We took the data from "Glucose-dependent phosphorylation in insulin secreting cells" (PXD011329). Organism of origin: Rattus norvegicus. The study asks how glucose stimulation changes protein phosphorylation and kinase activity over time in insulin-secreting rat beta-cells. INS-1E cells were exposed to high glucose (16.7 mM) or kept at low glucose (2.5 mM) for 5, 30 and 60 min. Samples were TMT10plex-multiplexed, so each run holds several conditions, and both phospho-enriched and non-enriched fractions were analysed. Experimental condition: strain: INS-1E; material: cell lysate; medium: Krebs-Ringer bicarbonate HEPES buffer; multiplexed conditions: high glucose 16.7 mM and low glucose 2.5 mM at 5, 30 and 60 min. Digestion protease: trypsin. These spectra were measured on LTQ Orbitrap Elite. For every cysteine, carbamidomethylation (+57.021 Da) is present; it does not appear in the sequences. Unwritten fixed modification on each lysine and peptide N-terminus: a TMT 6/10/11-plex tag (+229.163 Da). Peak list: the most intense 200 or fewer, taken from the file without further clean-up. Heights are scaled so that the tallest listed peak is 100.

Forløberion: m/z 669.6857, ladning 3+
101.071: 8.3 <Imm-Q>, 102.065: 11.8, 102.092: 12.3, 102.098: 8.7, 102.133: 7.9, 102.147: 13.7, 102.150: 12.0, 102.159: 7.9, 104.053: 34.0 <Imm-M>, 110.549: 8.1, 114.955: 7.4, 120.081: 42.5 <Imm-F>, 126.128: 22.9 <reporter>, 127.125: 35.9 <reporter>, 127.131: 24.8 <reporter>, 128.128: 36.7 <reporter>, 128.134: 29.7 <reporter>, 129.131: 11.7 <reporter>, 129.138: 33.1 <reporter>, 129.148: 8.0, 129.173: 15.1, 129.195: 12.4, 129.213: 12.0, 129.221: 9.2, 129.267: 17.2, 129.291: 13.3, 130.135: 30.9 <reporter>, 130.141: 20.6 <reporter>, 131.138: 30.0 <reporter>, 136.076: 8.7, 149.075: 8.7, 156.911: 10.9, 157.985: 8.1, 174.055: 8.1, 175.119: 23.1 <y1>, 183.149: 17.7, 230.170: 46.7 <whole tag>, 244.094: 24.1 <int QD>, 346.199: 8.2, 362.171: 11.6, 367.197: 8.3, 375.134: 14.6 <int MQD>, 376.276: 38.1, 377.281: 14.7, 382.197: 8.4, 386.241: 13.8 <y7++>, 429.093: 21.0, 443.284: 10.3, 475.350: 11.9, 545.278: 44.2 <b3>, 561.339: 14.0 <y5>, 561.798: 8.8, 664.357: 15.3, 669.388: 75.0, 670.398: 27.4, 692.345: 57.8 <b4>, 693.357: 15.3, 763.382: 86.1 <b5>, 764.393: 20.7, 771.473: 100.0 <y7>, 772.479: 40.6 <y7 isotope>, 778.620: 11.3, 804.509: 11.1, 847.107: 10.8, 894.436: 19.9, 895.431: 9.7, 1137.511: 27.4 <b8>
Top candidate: DEAFAMQDVPLSSIVR (firm, 99%)
Calculated mass: 2006.0346 Da
Matched intensity: 59%
Backbone bonds with an ion: 7 of 15
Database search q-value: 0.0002